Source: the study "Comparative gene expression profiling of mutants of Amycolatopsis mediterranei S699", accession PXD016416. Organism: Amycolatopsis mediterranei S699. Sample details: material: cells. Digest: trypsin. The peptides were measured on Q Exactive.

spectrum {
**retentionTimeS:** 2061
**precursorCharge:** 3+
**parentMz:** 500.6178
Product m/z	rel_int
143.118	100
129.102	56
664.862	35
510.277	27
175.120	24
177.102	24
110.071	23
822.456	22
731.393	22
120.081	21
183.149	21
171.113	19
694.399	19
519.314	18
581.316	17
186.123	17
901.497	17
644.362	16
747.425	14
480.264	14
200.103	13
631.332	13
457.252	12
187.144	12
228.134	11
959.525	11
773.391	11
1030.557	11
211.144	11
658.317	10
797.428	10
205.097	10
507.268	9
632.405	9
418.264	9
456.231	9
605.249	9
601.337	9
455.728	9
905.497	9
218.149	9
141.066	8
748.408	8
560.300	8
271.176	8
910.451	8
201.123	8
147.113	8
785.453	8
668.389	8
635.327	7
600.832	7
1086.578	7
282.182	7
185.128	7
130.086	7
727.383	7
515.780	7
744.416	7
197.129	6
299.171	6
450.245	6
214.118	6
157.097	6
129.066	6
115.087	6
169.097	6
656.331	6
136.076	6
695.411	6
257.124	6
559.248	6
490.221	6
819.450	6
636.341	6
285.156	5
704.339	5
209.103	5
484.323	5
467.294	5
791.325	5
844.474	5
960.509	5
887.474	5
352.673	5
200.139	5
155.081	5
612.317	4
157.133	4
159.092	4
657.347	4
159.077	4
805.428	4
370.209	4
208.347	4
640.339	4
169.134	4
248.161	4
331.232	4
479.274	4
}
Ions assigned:
- y1-H2O, 129.102
- y1-NH3, 130.086
- y1, 147.113
- b2-NH3, 169.097
- b2, 186.123
- y2-H2O, 200.139
- y2-NH3, 201.123
- y2, 218.149
- y3, 331.232
- y4, 418.264
- b5, 467.294
- y5, 519.314
- y12-NH3++, 600.832
- y12-NH3++ M+1, 601.337
- y6, 632.405
- y7, 747.425
- y9-H2O, 887.474
- y9, 905.497
- y11-H2O, 1086.578
Best hit: GKPIAQGTDLTSLAK (probable)
Modified residues: none; Elemental formula: C65H114N18O22; Calculated mass: 1498.8355 Da; Explained intensity: 19%; Backbone bonds with an ion: 10 of 14; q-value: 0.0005; Protein: ATP-dependent zinc metalloprotease FtsH (ftsH, A0A9R0UDY3); Species: Amycolatopsis mediterranei; Precursor neutral mass: 1498.832 Da
Likely co-fragmented peptide: GIGAAVAHQLAPTHR (3+, m/z 500.28): b2 171.113, y1 175.120, b3 228.134, b4 299.171, b5 370.209, y4 510.277, y5 581.316, y6 694.399, b9 805.428, y7 822.456, y9 1030.557